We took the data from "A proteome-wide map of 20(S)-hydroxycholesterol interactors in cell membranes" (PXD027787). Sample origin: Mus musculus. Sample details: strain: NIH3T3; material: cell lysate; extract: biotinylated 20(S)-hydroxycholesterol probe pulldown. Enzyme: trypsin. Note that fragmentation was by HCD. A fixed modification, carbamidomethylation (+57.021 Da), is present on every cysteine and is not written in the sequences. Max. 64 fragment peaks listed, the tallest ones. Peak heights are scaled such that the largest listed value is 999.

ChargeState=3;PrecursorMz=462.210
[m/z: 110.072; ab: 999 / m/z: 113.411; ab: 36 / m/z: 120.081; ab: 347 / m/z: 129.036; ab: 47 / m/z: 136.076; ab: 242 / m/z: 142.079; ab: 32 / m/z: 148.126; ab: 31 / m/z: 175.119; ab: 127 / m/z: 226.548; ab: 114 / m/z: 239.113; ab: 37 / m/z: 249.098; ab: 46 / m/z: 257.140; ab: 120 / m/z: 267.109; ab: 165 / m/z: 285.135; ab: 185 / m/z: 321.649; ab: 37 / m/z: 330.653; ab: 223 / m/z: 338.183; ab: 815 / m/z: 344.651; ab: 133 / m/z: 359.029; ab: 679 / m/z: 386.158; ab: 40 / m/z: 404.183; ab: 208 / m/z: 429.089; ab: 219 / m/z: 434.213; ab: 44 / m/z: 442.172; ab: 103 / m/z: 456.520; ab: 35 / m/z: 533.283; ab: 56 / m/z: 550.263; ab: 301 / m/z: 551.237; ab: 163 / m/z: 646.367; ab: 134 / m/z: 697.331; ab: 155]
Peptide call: HFHEHFPDYR
ID confidence: confident
PTMs: none
Explained intensity: 69%
Bonds covered: 6 of 9
Source protein: Lanosterol synthase (Lss, Q8BLN5)
Position in protein: 544-553
Species: Mus musculus
Observed mass: 1383.608 Da
Marked peaks: 175.119 [y1], 338.183 [y2], 550.263 [y4], 697.331 [y5], 285.135 [b2], 551.237 [b4], 344.651 [b5++], 404.183 [b3-H2O], 257.140 [a2], 239.113 [int. HE-CO], 249.098 [int. HE-H2O], 267.109 [int. HE], 110.072 [imm. H], 120.081 [imm. F], 136.076 [imm. Y]